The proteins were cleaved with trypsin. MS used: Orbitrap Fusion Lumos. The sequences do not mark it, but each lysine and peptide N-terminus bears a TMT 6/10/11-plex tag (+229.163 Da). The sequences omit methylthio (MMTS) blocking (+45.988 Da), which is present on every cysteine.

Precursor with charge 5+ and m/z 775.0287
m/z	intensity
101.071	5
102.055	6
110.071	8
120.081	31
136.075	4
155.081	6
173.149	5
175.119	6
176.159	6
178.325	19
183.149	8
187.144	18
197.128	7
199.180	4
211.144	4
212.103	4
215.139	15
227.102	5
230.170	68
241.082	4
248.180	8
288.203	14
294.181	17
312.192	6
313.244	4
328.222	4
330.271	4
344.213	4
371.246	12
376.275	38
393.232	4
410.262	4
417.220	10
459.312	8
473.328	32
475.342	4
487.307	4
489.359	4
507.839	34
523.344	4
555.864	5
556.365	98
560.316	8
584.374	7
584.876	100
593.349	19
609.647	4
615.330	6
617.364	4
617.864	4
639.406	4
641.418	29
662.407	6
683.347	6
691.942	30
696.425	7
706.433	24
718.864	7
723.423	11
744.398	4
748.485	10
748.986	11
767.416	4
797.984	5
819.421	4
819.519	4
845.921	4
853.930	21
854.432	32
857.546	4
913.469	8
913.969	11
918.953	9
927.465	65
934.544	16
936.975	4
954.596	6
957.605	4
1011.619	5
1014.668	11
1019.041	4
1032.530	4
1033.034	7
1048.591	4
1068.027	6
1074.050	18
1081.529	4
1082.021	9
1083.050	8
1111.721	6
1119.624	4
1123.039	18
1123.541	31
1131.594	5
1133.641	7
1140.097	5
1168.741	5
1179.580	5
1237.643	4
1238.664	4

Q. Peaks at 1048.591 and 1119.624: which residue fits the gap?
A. The gap amounts to 71.033; the matching residue is alanine (A) at residue mass 71.037.

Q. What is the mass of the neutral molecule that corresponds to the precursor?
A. 3870.107 Da, where the mass equals 5 times (m/z − 1.00728).

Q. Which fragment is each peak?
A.
376.275	y1
473.328	y2
459.312	y4²⁺
1014.668	y5
507.839	y5²⁺
1111.721	y6
556.365	y6²⁺
371.246	y6³⁺
1168.741	y7
584.876	y7²⁺
641.418	y8²⁺
691.942	y9²⁺
748.485	y10²⁺
393.232	b1
593.349	b3
706.433	b4
819.519	b5
934.544	b6
1048.591	b7
1119.624	b8
819.421	b12²⁺
1081.529	b16²⁺
853.930	b13-H3PO4²⁺
927.465	b14-H3PO4²⁺
1032.530	b16-H3PO4²⁺
1083.050	b17-H3PO4²⁺
1123.039	b17-H2O²⁺
1123.541	b17-NH3²⁺
1179.580	b18-H2O²⁺
155.081	int GP
183.149	int PI-CO
187.144	int IT-CO
197.128	int IT-H2O
211.144	int PI
215.139	int IT
294.181	int PIT-H2O
312.192	int PIT
328.222	int ITI
639.406	int PPSK
120.081	immonium F
136.075	immonium Y
230.170	tag ion
748.986	y10²⁺+i
854.432	b13-H3PO4²⁺+i
1033.034	b16-H3PO4²⁺+i
1082.021	b16²⁺+i

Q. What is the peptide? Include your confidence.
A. YTVILDNAVCRNS(+79.97)FPITIITLGPPSKPK
Conf.: high
Lower-ranked matches: none found

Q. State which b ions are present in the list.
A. b1, b3, b4, b5, b6, b7, b8, b12 and b16.

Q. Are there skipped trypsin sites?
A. 1, on the C-terminal side of R11.

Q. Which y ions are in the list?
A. y1, y2, y4, y5, y6, y7, y8, y9 and y10.

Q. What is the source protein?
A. Titin (Ttn, A2ASS6), residues 29423 to 29450.